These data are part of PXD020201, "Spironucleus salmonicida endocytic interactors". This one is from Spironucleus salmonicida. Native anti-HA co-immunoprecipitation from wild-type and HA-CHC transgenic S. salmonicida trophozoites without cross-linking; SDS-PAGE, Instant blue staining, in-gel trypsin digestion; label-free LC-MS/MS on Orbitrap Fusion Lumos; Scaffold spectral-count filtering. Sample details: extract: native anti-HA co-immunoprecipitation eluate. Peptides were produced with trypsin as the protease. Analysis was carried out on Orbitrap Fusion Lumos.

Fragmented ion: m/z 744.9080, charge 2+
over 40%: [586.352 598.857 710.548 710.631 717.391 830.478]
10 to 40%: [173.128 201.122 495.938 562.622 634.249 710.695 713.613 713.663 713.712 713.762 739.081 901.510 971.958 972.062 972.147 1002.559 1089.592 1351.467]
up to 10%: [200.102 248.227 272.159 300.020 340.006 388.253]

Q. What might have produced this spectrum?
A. SIAQSTAIMPTLQK, 99%

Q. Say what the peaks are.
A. 586.352 = y5, 717.391 = y6, 830.478 = y7, 1089.592 = y10, 173.128 = a2, 201.122 = b2, 901.510 = y8, 1002.559 = y9, 272.159 = b3, 388.253 = y3, 200.102 = internal-AQ

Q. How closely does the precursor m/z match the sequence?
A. Compared with the calculated m/z (744.9082), the error amounts to -0.2 ppm.

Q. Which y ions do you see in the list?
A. y3, y5, y6, y7, y8, y9 and y10.

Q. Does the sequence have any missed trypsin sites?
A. None.

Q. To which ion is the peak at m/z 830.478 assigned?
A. The identity of the m/z 830.478 peak is y7: the last 7 residues (IMPTLQK), charge 1+.